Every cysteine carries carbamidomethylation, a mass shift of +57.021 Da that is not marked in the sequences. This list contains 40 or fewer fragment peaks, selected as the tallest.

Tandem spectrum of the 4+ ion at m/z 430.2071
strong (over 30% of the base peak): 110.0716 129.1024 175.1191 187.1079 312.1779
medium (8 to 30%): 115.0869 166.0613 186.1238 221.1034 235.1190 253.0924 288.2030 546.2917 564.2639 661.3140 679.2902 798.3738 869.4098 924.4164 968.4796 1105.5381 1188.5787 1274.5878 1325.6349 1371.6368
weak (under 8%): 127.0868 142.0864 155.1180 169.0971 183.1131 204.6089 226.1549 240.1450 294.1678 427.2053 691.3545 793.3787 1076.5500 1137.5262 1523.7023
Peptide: LNTHM[Oxidation]HVAHDEELR (confident)
Molecular formula: C71H112N24O24S | Calculated mass: 1716.8002 Da | Precursor mass error: -0.5 ppm | Bond coverage: 8 of 13 | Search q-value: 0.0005 | Neutral mass: 1716.799 Da
Peaks accounted for:
y1 175.1191
y2 288.2030
y4 546.2917
y5 661.3140
y6 798.3738
y7 869.4098
y8 968.4796
y9 1105.5381
y10-CH4SO 1188.5787
y11-CH4SO 1325.6349
Imm-H 110.0716

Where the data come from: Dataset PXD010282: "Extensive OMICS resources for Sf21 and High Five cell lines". Organisms in this study: Spodoptera frugiperda and Trichoplusia ni. Sample details: strain: Sf21; material: cells; extract: tryptic peptides, high pH reversed-phase prefractionated; method: MaxQuant Andromeda peak list, HCD FTMS. Proteolysis was carried out with trypsin. The software merged each recognised isotope cluster into one peak at charge 1.